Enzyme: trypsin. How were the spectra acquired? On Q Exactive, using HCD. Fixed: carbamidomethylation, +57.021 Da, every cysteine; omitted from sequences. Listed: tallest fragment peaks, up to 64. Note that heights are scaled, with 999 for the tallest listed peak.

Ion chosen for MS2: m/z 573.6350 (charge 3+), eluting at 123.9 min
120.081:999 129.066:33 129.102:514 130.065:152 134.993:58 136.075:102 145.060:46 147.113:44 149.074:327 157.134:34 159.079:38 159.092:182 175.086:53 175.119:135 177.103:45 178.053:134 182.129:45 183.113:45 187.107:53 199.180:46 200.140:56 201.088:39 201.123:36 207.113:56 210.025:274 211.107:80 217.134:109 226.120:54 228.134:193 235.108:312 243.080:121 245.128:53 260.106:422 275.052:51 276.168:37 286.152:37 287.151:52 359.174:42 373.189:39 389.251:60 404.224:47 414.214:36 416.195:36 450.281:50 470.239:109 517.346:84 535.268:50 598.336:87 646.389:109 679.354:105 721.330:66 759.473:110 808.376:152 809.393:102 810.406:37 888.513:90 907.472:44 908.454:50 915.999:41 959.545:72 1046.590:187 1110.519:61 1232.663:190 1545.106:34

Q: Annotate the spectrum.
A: 175.12 (y1 +R) | 276.17 (y2 +T) | 389.25 (y3 +L) | 517.35 (y4 +K) | 646.39 (y5 +E) | 759.47 (y6 +L) | 888.51 (y7 +E) | 959.55 (y8 +A) | 1046.59 (y9 +S) | 1232.66 (y10 +W) | 260.11 (b2 +MQ) | 359.17 (b3 +V) | 243.08 (b2-NH3) | 414.21 (int(VQW)) | 159.09 (imm W)

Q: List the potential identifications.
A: MQVQWSAELEKLTR
Certainty: 99%

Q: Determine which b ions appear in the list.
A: b2 and b3.

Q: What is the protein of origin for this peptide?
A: Uncharacterized protein (LtaPh_3510000, A0A640KYG1, Leishmania tarentolae), residues 217 to 230.

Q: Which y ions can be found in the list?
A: y1, y2, y3, y4, y5, y6, y7, y8, y9 and y10.

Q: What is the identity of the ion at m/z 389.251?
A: mz=389.251; ion=y3; description=the last 3 residues (LTR), charge 1+